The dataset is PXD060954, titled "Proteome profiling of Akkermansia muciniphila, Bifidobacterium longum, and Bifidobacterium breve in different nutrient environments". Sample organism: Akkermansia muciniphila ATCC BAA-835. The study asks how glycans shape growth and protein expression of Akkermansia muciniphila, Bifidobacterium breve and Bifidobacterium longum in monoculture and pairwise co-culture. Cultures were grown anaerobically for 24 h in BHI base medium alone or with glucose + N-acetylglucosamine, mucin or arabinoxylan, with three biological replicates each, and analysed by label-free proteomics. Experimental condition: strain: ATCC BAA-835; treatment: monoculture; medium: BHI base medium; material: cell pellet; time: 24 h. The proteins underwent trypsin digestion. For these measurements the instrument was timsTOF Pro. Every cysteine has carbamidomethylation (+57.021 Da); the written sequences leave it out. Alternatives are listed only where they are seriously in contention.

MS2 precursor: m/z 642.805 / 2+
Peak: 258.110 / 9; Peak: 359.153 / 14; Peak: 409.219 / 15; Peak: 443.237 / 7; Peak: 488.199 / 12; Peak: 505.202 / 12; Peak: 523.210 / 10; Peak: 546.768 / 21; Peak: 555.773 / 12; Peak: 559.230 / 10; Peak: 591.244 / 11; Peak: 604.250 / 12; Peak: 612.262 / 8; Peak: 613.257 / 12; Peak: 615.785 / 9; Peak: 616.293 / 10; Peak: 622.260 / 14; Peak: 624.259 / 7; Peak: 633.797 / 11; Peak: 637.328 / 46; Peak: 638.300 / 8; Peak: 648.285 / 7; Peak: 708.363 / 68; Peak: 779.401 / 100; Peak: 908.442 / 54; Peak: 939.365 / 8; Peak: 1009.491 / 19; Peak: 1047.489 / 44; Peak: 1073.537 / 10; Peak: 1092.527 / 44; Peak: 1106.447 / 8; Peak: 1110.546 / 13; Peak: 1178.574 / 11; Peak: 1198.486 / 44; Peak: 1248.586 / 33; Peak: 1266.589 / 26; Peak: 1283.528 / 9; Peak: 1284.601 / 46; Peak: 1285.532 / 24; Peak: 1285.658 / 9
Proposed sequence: SSTTEAALDSFR
Conf.: almost certain
Modified residues: none
Formula: C53H85N15O22
Protein: DNA polymerase III, delta subunit (Amuc_0811, B2UQA9)
Taxon: Akkermansia muciniphila
Observed mass: 1283.595 Da
Order not fixed by the main ion series: L8-D9, S10-R12
Annotated peaks:
Peak: 258.110 / 9 = b3-H2O; Peak: 359.153 / 14 = b4-H2O; Peak: 409.219 / 15 = y3; Peak: 443.237 / 7 = n/a; Peak: 488.199 / 12 = b5-H2O; Peak: 505.202 / 12 = n/a; Peak: 523.210 / 10 = n/a; Peak: 546.768 / 21 = y10-H2O++; Peak: 555.773 / 12 = y10++; Peak: 559.230 / 10 = b6-H2O; Peak: 591.244 / 11 = n/a; Peak: 604.250 / 12 = n/a; Peak: 612.262 / 8 = n/a; Peak: 613.257 / 12 = n/a; Peak: 615.785 / 9 = n/a; Peak: 616.293 / 10 = n/a; Peak: 622.260 / 14 = n/a; Peak: 624.259 / 7 = n/a; Peak: 633.797 / 11 = p-H2O++; Peak: 637.328 / 46 = y5; Peak: 638.300 / 8 = n/a; Peak: 648.285 / 7 = b7; Peak: 708.363 / 68 = y6; Peak: 779.401 / 100 = y7; Peak: 908.442 / 54 = y8; Peak: 939.365 / 8 = n/a; Peak: 1009.491 / 19 = y9; Peak: 1047.489 / 44 = n/a; Peak: 1073.537 / 10 = n/a; Peak: 1092.527 / 44 = y10-H2O; Peak: 1106.447 / 8 = n/a; Peak: 1110.546 / 13 = y10; Peak: 1178.574 / 11 = n/a; Peak: 1198.486 / 44 = n/a; Peak: 1248.586 / 33 = n/a; Peak: 1266.589 / 26 = n/a; Peak: 1283.528 / 9 = n/a; Peak: 1284.601 / 46 = p; Peak: 1285.532 / 24 = n/a; Peak: 1285.658 / 9 = n/a